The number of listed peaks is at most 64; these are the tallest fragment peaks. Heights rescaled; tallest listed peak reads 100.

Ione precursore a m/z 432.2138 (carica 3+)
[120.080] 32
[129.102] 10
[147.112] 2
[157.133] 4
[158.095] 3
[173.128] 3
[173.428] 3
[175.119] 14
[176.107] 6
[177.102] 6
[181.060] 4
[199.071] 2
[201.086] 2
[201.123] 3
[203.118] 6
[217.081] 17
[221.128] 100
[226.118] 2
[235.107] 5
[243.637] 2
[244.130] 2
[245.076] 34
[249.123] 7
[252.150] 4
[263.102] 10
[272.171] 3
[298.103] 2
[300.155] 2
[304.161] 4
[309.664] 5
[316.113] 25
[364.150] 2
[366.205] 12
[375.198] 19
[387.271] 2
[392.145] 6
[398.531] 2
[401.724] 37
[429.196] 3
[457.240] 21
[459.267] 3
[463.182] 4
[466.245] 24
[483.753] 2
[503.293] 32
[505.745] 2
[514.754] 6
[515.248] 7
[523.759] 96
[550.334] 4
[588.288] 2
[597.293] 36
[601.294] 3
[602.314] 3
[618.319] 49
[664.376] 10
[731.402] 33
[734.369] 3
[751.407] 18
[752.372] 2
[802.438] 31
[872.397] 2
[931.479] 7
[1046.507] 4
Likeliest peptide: TFDEALDKAER
Probability: 0.99
Chemical formula: C55H87N15O21; Cleavages seen: 10 of 10; Observed mass: 1293.620 Da
Ion assignments:
m/z 120.08: imm F
m/z 175.12: y1+
m/z 201.09: int EA
m/z 217.08: int DE-CO
m/z 221.13: a2+
m/z 235.11: int FD-CO
m/z 243.64: y4-NH3++
m/z 244.13: int DK
m/z 245.08: int DE
m/z 249.12: b2+
m/z 252.15: y4++
m/z 263.10: int FD
m/z 298.10: int DEA-H2O
m/z 300.16: int ALD
m/z 304.16: y2+
m/z 309.66: y5++
m/z 316.11: int DEA
m/z 364.15: b3+
m/z 366.21: y6++
m/z 375.20: y3+
m/z 392.15: int FDE
m/z 398.53: y10+++
m/z 401.72: y7++
m/z 429.20: int DEAL
m/z 457.24: y8-H2O++
m/z 463.18: int FDEA
m/z 466.25: y8++
m/z 503.29: y4+
m/z 514.75: y9-H2O++
m/z 515.25: y9-NH3++
m/z 523.76: y9++
m/z 588.29: y10-H2O++
m/z 597.29: y10++
m/z 601.29: y5-NH3+
m/z 618.32: y5+
m/z 731.40: y6+
m/z 802.44: y7+
m/z 931.48: y8+
m/z 1046.51: y9+

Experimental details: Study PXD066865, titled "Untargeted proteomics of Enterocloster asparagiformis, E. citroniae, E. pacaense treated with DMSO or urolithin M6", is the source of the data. Conditions of this sample: material: cell lysate; treatment: vehicle (DMSO); time: 4 h. Protease: trypsin. Source instrument: Orbitrap Fusion.